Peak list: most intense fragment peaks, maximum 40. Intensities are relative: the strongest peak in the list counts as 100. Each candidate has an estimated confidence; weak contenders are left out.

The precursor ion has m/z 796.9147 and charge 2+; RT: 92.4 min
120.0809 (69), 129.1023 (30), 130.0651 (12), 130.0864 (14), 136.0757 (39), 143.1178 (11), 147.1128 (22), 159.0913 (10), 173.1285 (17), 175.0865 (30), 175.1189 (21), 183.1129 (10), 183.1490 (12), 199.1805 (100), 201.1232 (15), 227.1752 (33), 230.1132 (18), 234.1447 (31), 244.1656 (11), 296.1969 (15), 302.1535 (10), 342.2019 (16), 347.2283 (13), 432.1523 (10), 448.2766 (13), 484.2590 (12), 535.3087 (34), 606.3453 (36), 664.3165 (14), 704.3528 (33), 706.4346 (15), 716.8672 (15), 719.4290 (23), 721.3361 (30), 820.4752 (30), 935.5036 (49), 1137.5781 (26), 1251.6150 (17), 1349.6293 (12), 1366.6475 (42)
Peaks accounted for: [(147.11, "y1 +K"), (234.14, "y2 +S"), (347.23, "y3 +L"), (448.28, "y4 +T"), (535.31, "y5 +S"), (606.35, "y6 +A"), (719.43, "y7 +L"), (820.48, "y8 +T"), (935.50, "y9 +D"), (1137.58, "y10 +W(ox)"), (1251.62, "y11 +N"), (1366.65, "y12 +D"), (227.18, "b2 +LL"), (342.20, "b3 +D"), (129.10, "y1-H2O"), (130.09, "y1-NH3"), (1349.63, "y12-NH3"), (199.18, "a2"), (173.13, "LS-CO internal"), (183.11, "LS-H2O internal"), (201.12, "LS internal"), (432.15, "DNW(ox) internal"), (159.09, "Imm-W")]
Suggested sequence: LLDNW(ox)DTLASTLSK
Est. probability: 0.90
Modifications: oxidation on W5
Molecular formula: C70H113N17O25
Explained intensity: 62%
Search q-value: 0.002
From protein: Apolipoprotein A-I (APOA1, P15497)
Species: Bos taurus
Neutral mass: 1591.815 Da

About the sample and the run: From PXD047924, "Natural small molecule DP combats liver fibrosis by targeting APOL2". Derived from Homo sapiens. Conditions of this sample: strain: LX-2; material: hepatic stellate cell lysate (in vitro labeling); comparison: 10 µM DP-PT probe versus 10 µM DP-PT probe plus 50 µM DP. Enzyme used for proteolysis: trypsin. Spectra from Q Exactive, fragmentation method HCD.